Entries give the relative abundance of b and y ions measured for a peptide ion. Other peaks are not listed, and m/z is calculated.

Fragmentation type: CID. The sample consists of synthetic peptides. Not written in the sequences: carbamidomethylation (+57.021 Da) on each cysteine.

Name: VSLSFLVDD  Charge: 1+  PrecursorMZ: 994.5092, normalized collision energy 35
348.140 4 y3
461.224 7 y4
534.292 13 b5
608.293 17 y5
647.376 70 b6
695.325 11 y6
746.445 100 b7
808.409 19 y7
861.472 93 b8

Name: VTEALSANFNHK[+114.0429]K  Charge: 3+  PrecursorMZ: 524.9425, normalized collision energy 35
201.123 10 b2
330.166 1 b3
389.251 1 y2
394.214 1 y5 2+
401.203 4 b4
451.236 3 y6 2+
486.754 15 y7 2+
514.287 3 b5
530.270 2 y8 2+
586.812 23 y9 2+
622.331 38 y10 2+
686.852 100 y11 2+
713.857 1 b12 2+
737.376 36 y12 2+
787.421 1 y5

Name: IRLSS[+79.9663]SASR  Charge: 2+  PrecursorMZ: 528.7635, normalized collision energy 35
175.119 44 y1
210.614 2 y4 2+
235.658 5 b4 2+
262.151 19 y2
270.192 43 b2
294.113 2 y5 2+
319.157 2 b5 2+
333.188 100 y3
337.629 11 y6 2+
362.673 16 b6 2+
383.277 36 b3
394.171 5 y7 2+
398.192 7 b7 2+
420.220 40 y4
441.708 10 b8 2+
472.221 91 y8 2+
587.219 17 y5
674.250 32 y6
724.339 14 b6
787.335 39 y7
795.376 8 b7
882.408 39 b8

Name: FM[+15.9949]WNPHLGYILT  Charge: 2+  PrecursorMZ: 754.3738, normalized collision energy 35
233.150 8 y2
295.111 29 b2
346.234 2 y3
481.190 12 b3
514.282 2 y9 2+
566.318 2 y5
581.761 20 b9 2+
595.233 25 b4
607.322 11 y10 2+
638.303 65 b10 2+
679.403 5 y6
680.840 57 y11 2+
692.286 2 b5
694.845 100 b11 2+
816.461 8 y7
829.345 8 b6
913.514 49 y8
942.429 15 b7
999.451 5 b8
1027.557 20 y9
1162.514 17 b9
1213.636 49 y10
1275.598 43 b10
1388.682 2 b11

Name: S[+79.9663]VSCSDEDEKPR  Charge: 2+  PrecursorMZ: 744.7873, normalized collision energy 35
272.172 18 y2
354.106 2 b3
400.267 21 y3
488.223 1 y8 2+
529.309 41 y4
568.238 19 y9 2+
601.169 2 b5
611.754 100 y10 2+
644.336 9 y5
661.288 40 y11 2+
716.196 4 b6
773.379 19 y6
845.238 4 b7
888.406 8 y7
960.265 9 b8
975.438 16 y8
1089.308 2 b9
1135.468 6 y9
1217.403 3 b10
1222.500 1 y10

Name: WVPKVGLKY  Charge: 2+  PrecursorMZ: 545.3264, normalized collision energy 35
182.081 3 y1
240.644 22 y4 2+
286.155 22 b2
310.176 2 y2
402.753 23 y7 2+
454.789 4 b8 2+
480.282 3 y4
579.350 2 y5
707.445 1 y6
780.477 2 b7
804.498 100 y7
908.572 2 b8

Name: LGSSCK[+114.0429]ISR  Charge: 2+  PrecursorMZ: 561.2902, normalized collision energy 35
171.113 2 b2
175.119 13 y1
258.145 7 b3
262.151 40 y2
309.190 3 y4 2+
374.176 5 b6 2+
375.235 33 y3
389.205 17 y5 2+
430.718 5 b7 2+
432.721 30 y6 2+
474.234 3 b8 2+
476.237 87 y7 2+
505.208 100 b5
617.373 34 y4
747.345 30 b6
777.404 44 y5
860.429 32 b7
864.436 28 y6
947.461 26 b8
951.468 9 y7
1008.489 10 y8

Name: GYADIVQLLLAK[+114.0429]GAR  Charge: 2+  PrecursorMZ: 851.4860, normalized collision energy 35
246.156 2 y2
292.129 1 b3
303.178 26 y3
407.156 6 b4
478.306 1 y8 2+
520.240 17 b5
542.335 2 y9 2+
545.315 70 y4
591.870 3 y10 2+
616.353 100 y5
619.309 14 b6
648.411 8 y11 2+
700.401 2 b12 2+
705.925 8 y12 2+
729.437 78 y6
741.444 6 y13 2+
747.367 11 b7
764.430 4 b14 2+
822.975 12 y14 2+
842.521 63 y7
860.451 10 b8
955.605 43 y8
973.535 42 b9
1083.663 52 y9
1086.619 35 b10
1157.656 28 b11
1182.732 51 y10
1295.816 4 y11
1399.794 29 b12
1410.843 2 y12
1456.816 7 b13
1481.880 3 y13
1527.853 16 b14

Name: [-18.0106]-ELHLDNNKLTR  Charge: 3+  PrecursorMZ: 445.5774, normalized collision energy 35
175.119 11 y1
195.129 2 y3 2+
225.123 3 b2
259.176 10 y4 2+
276.167 19 y2
295.650 1 b5 2+
316.198 9 y5 2+
352.672 2 b6 2+
362.182 56 b3
373.219 63 y6 2+
389.251 57 y3
409.693 8 b7 2+
430.733 100 y7 2+
473.741 2 b8 2+
475.266 22 b4
487.275 37 y8 2+
517.346 11 y4
530.283 6 b9 2+
555.804 20 y9 2+
580.807 4 b10 2+
590.293 35 b5
612.346 9 y10 2+
631.389 3 y5
704.336 9 b6
745.432 2 y6
818.379 4 b7
860.458 1 y7
946.474 2 b8

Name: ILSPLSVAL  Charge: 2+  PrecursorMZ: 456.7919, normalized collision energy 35
132.102 14 y1
203.139 41 y2
227.175 16 b2
302.207 35 y3
314.207 43 b3
389.239 37 y4
411.260 35 b4
502.324 3 y5
524.344 46 b5
599.376 60 y6
611.376 56 b6
686.408 13 y7
710.445 71 b7
781.482 100 b8
799.492 8 y8

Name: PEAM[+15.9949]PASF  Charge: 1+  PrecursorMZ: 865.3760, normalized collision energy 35
253.118 1 y2
298.140 14 b3
324.155 2 y3
421.208 43 y4
445.175 100 b4
542.228 3 b5
568.244 13 y5
613.265 26 b6
639.281 8 y6
700.297 69 b7
768.323 2 y7

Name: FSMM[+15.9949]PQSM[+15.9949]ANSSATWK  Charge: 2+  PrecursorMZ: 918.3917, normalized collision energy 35
333.192 12 y2
366.148 15 b3
432.714 2 y8 2+
434.240 29 y3
505.277 7 y4
506.232 12 y9 2+
513.184 46 b4
592.309 17 y5
610.236 5 b5
613.777 7 y11 2+
662.304 44 y12 2+
679.341 20 y6
735.821 22 y13 2+
738.295 10 b6
793.384 24 y7
825.327 24 b7
844.857 20 y15 2+
864.421 27 y8
1011.456 15 y9
1043.400 5 b9
1098.488 17 y10
1157.442 7 b10
1226.547 7 y11
1323.600 100 y12
1402.544 5 b13